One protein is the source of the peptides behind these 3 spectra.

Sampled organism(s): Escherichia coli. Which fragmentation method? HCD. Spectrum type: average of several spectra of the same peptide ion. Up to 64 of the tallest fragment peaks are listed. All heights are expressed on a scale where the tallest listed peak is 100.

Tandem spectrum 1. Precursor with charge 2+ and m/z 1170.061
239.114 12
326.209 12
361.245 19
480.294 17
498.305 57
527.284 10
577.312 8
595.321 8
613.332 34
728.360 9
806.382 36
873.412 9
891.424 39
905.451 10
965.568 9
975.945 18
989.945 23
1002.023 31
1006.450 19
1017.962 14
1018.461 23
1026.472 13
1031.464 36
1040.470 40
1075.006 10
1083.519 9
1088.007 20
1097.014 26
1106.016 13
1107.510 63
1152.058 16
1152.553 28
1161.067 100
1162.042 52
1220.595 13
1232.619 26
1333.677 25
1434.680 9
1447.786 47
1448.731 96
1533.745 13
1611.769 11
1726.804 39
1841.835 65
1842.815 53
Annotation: 361.245 (y3 +TLK); 498.305 (y4 +H); 613.332 (y5 +D); 728.360 (y6 +D); 891.424 (y7 +Y); 1006.450 (y8 +D); 1232.619 (y10 +LI); 1434.680 (y12 +SD); 1533.745 (y13 +V); 577.312 (b5); 806.382 (b7 +ND); 905.451 (b8 +V); 1107.510 (b10 +SD); 1220.595 (b11 +L); 1333.677 (b12 +I); 1611.769 (b14 +DY); 1726.804 (b15 +D); 1841.835 (b16 +D); 989.945 (b17++ +H); 1040.470 (b18++ +T); 1097.014 (b19++ +L); 480.294 (y4-H2O); 595.321 (y5-H2O); 873.412 (y7-H2O); 1031.464 (b18-H2O++); 1088.007 (b19-H2O++); 1161.067 (precursor-H2O++); 239.114 (internal-HT); 1842.815 (b16 13C)
Call: ISGYRNDVSDLIDYDDHTLK [confident]

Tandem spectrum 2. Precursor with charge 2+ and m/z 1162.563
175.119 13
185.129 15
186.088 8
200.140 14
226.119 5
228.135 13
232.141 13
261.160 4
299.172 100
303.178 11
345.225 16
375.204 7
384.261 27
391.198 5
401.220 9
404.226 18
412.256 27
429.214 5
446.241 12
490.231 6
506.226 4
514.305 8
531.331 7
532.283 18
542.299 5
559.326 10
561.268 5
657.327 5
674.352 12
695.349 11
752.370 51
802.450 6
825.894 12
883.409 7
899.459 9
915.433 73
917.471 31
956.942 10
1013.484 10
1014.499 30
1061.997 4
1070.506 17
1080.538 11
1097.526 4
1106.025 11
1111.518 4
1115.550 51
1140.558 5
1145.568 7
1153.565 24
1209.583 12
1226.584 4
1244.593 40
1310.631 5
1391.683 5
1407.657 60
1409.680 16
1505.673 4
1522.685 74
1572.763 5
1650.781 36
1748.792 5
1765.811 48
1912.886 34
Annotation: 175.119 (y1 +R); 232.141 (y2 +G); 303.178 (y3 +A); 404.226 (y4 +T); 532.283 (y5 +Q); 695.349 (y6 +Y); 752.370 (y7 +G); 915.433 (y8 +Y); 1014.499 (y9 +V); 1115.550 (y10 +T); 1244.593 (y11 +E); 1407.657 (y12 +Y); 1522.685 (y13 +D); 1650.781 (y14 +K); 825.894 (y14++); 1765.811 (y15 +D); 883.409 (y15++); 1912.886 (y16 +F); 956.942 (y16++); 1013.484 (y17++ +L); 1070.506 (y18++ +N); 1106.025 (y19++ +A); 185.129 (b2 +IA); 299.172 (b3 +N); 412.256 (b4 +L); 559.326 (b5 +F); 674.352 (b6 +D); 802.450 (b7 +K); 917.471 (b8 +D); 1080.538 (b9 +Y); 1209.583 (b10 +E); 1310.631 (b11 +T); 1572.763 (b13 +VY); 1226.584 (y11-H2O); 1748.792 (y15-NH3); 1061.997 (y18-NH3++); 542.299 (b5-NH3); 657.327 (b6-NH3); 899.459 (b8-H2O); 1391.683 (b12-H2O); 384.261 (a4); 531.331 (a5); 1153.565 (precursor-H2O++); 186.088 (internal-AN); 200.140 (internal-NL-CO); 228.135 (internal-NL); 261.160 (internal-LF); 375.204 (internal-NLF); 391.198 (internal-FDK); 446.241 (internal-ANLF); 490.231 (internal-NLFD); 506.226 (internal-FDKD)
Call: IANLFDKDYETVYGYQTAGR [confident]

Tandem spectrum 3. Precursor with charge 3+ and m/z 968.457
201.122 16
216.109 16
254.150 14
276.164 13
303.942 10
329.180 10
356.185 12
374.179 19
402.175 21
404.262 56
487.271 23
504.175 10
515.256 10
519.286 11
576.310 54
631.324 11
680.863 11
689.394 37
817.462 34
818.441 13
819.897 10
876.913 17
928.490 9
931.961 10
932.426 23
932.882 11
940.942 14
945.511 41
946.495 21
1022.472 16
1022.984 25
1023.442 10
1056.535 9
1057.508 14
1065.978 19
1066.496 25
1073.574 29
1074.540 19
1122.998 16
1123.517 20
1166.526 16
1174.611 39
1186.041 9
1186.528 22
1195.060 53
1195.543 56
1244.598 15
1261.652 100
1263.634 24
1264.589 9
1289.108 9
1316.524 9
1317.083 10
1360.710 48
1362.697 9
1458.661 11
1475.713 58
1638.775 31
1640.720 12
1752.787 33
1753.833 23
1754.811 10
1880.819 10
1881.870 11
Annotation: 276.164 (y2 +TR); 404.262 (y3 +K); 519.286 (y4 +D); 576.310 (y5 +G); 689.394 (y6 +L); 817.462 (y7 +Q); 945.511 (y8 +Q); 1073.574 (y9 +Q); 1174.611 (y10 +T); 1261.652 (y11 +S); 631.324 (y11++); 1360.710 (y12 +V); 680.863 (y12++); 1475.713 (y13 +D); 1638.775 (y14 +Y); 819.897 (y14++); 1752.787 (y15 +N); 876.913 (y15++); 940.942 (y16++ +Q); 1022.472 (y17++ +Y); 1065.978 (y18++ +S); 1122.998 (y19++ +N); 1166.526 (y20++ +S); 1195.060 (y21++ +G); 201.122 (b2 +IS); 329.180 (b4 +AG); 515.256 (b5 +W); 1023.442 (b10); 928.490 (y8-NH3); 1056.535 (y9-NH3); 1244.598 (y11-NH3); 1458.661 (y13-NH3); 931.961 (y16-H2O++); 932.426 (y16-NH3++); 1057.508 (y18-NH3++); 1186.041 (y21-H2O++); 1186.528 (y21-NH3++); 254.150 (b3-H2O); 402.175 (internal-SAGW); 1022.984 (y17++ 13C); 1066.496 (y18++ 13C); 1123.517 (y19++ 13C); 1195.543 (y21++ 13C)
Call: ISAGWGSNSYQNYDVSTQQQLGDKTR [confident]

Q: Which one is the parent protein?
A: Vitamin B12 transporter BtuB (btuB, P06129).

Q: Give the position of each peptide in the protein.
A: ISAGWGSNSYQNYDVSTQQQLGDKTR (160-185), ISGYRNDVSDLIDYDDHTLK (453-472), IANLFDKDYETVYGYQTAGR (585-604).

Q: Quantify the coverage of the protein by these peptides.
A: Sequence coverage: 66/614 residues, 11%.